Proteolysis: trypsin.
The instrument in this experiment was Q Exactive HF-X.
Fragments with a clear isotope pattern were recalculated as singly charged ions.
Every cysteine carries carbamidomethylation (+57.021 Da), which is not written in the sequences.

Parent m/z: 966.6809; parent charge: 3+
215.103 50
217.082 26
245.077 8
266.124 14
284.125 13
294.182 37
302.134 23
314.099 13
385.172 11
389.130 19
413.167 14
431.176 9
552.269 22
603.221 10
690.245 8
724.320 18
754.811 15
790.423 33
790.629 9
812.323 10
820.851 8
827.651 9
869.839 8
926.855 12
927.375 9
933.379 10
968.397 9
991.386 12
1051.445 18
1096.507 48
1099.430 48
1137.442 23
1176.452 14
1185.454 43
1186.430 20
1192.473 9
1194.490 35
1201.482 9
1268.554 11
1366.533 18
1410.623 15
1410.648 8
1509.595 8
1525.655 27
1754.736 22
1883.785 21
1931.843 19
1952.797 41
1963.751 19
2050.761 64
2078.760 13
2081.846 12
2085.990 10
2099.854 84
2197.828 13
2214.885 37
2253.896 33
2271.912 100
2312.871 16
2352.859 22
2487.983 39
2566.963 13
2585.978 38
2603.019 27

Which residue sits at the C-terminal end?
Lysine (K)

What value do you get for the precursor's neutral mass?
Neutral mass = 3 × (m/z − 1.00728) = 2897.021 Da.

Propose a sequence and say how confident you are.
VDSEGDFS(ph)ENDDAAGDFRS(ph)GDEEFK (0.99)

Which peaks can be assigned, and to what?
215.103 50 b(2)
217.082 26 SE internal
245.077 8 DE internal
266.124 14 unassigned
284.125 13 b(3)-18
294.182 37 y(2)
302.134 23 b(3)
314.099 13 unassigned
385.172 11 unassigned
389.130 19 DSEG internal
413.167 14 b(4)-18
431.176 9 b(4)
552.269 22 y(4)
603.221 10 b(6)
690.245 8 unassigned
724.320 18 y(6)
754.811 15 y(13)(2+)
790.423 33 unassigned
790.629 9 unassigned
812.323 10 y(14)(2+)
820.851 8 y(15)-98(2+)
827.651 9 unassigned
869.839 8 y(15)(2+)
926.855 12 y(16)(2+)
927.375 9 unassigned
933.379 10 unassigned
968.397 9 unassigned
991.386 12 y(17)(2+)
1051.445 18 unassigned
1096.507 48 y(9)-98
1099.430 48 y(19)-98(2+)
1137.442 23 unassigned
1176.452 14 y(9)-18
1185.454 43 y(21)-98(2+)
1186.430 20 unassigned
1192.473 9 unassigned
1194.490 35 y(9)
1201.482 9 unassigned
1268.554 11 y(11)-98
1366.533 18 y(11)
1410.623 15 y(13)-98
1410.648 8 unassigned
1509.595 8 unassigned
1525.655 27 y(14)-98
1754.736 22 y(16)-98
1883.785 21 y(17)-98
1931.843 19 unassigned
1952.797 41 unassigned
1963.751 19 y(17)-18
2050.761 64 y(18)-98
2078.760 13 unassigned
2081.846 12 unassigned
2085.990 10 unassigned
2099.854 84 unassigned
2197.828 13 y(19)-98
2214.885 37 unassigned
2253.896 33 unassigned
2271.912 100 unassigned
2312.871 16 y(20)-98
2352.859 22 unassigned
2487.983 39 unassigned
2566.963 13 unassigned
2585.978 38 y(23)-98
2603.019 27 unassigned

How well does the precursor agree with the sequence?
The theoretical value, m/z 966.6815, yields a relative error of -0.6 ppm.

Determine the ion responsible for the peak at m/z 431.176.
Identity of m/z 431.176: b(4) - the first 4 residues (VDSE), charge 1+.